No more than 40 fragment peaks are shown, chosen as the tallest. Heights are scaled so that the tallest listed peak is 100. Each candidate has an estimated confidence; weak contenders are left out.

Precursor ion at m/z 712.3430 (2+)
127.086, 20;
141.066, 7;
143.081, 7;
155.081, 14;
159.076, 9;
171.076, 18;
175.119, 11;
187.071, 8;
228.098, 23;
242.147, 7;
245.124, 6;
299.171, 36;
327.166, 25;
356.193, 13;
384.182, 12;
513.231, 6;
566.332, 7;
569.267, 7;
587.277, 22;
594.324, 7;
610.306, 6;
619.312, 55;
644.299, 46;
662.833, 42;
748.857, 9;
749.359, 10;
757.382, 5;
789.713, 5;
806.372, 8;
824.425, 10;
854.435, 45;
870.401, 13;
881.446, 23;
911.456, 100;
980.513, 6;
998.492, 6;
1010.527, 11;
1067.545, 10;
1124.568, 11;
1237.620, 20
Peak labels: 175.119 [y1 +R] | 587.277 [y5] | 644.299 [y6 +G] | 757.382 [y7 +I] | 854.435 [y8 +P] | 911.456 [y9 +G] | 1010.527 [y10 +V] | 1067.545 [y11 +G] | 1124.568 [y12 +G] | 1237.620 [y13 +P[+15.9949]] | 619.312 [y13 2+] | 187.071 [b2 +GE] | 513.231 [b6] | 569.267 [y5-H2O] | 610.306 [y13-H2O 2+] | 159.076 [a2] | 127.086 [GP-CO internal] | 143.081 [P[+15.9949]G-CO internal] | 155.081 [GP internal] | 171.076 [P[+15.9949]G internal] | 228.098 [P[+15.9949]GG internal] | 327.166 [P[+15.9949]GGV internal]
Possible sequences:
1. GEP[+15.9949]GGVGPIGP[+15.9949]P[+15.9949]GER - 75%
Observed mass: 1422.671 Da

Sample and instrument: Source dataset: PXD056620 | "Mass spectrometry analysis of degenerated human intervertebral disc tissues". Derived from Homo sapiens. Experimental condition: material: intervertebral disc; clinical group: degenerative disc disease. Protease used: trypsin. How were the spectra acquired? On Q Exactive HF, using HCD.